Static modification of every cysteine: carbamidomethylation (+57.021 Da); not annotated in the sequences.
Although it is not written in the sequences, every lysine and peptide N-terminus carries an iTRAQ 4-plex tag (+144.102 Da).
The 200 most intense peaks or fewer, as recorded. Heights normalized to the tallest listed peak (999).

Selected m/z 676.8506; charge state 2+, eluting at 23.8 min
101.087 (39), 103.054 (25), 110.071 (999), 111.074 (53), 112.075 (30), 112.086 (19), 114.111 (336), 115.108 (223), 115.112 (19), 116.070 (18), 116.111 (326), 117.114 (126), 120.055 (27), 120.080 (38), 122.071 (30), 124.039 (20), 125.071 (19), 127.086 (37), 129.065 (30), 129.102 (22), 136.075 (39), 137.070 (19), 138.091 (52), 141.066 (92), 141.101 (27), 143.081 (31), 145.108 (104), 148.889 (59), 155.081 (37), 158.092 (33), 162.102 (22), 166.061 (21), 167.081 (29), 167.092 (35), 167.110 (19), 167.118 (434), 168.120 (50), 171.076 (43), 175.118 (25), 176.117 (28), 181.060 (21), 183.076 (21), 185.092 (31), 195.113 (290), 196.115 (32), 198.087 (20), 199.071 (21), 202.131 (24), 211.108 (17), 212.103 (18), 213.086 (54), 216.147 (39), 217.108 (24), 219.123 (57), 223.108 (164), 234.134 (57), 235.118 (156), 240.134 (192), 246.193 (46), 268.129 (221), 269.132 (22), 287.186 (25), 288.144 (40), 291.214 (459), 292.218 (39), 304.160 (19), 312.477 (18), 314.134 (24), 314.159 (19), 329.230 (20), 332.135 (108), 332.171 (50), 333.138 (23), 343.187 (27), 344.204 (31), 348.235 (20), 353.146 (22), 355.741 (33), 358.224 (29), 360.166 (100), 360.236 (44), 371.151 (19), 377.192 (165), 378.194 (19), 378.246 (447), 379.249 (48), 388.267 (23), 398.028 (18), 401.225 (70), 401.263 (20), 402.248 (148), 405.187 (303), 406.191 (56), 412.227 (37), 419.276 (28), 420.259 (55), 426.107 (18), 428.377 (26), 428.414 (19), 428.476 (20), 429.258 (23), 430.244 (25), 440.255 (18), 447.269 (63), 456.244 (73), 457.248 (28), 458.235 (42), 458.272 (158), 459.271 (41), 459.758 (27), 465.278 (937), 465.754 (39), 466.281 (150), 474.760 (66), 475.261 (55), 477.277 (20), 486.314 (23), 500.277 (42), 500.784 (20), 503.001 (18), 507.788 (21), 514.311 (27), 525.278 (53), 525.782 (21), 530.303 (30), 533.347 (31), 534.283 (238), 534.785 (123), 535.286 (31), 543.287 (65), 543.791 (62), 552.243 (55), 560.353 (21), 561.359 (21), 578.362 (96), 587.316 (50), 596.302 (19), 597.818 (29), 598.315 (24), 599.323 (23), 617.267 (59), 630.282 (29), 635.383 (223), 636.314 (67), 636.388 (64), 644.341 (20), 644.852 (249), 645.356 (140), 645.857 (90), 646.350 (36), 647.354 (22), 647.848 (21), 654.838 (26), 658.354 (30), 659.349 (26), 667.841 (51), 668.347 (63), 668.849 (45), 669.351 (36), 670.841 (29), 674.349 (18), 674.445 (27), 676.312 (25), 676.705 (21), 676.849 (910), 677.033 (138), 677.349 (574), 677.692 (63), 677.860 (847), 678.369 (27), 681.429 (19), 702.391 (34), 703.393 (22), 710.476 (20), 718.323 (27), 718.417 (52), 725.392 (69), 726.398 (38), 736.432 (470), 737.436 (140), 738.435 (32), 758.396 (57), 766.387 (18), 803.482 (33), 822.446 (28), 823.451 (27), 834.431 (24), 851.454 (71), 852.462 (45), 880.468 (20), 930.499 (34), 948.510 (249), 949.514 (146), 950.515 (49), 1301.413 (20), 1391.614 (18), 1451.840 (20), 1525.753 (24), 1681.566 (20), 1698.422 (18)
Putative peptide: ALEEAM[Oxidation]EQK
Probability correct: 90%
Mods: oxidation on M6
Calculated monoisotopic mass: 1351.6897 Da
Mass error: -2.3 ppm
Backbone bonds with an ion: 7 of 8
Neutral mass: 1351.687 Da
Order not fixed by the main ion series: M6-E7
Interpreted peaks: parent^2 at 676.849; parent^2+i at 677.349; y1 at 291.214; reporter at 114.111; reporter at 116.111; parent-CH4SO^2 at 644.852; reporter at 115.108; b3 at 458.272; y2-NH3 at 402.248; parent-CH4SO^2+i at 645.356; reporter at 117.114; intact tag at 145.108; parent-CH4SO^2+2i at 645.857; parent-NH3^2 at 668.347; parent-H2O^2 at 667.841; b4 at 587.316; parent-NH3^2+i at 668.849; b3+i at 459.271; b1 at 216.147; y1+i at 292.218; parent-NH3^2+2i at 669.351; y5-CH4SO at 702.391; y3-H2O at 530.303; b5 at 658.354; y2 at 419.276; y5-CH4SO+i at 703.393; y2-H2O at 401.263; b2 at 329.230; reporter at 115.112; b3-H2O at 440.255; y5 at 766.387

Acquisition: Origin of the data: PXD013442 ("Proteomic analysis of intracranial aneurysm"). Species of origin: Homo sapiens. Sample conditions: material: brain vessel tissue; groups in itraq mix: control and three intracranial aneurysm subgroups (pooled). Digestion enzyme: trypsin. Spectra were recorded on LTQ Orbitrap using HCD fragmentation.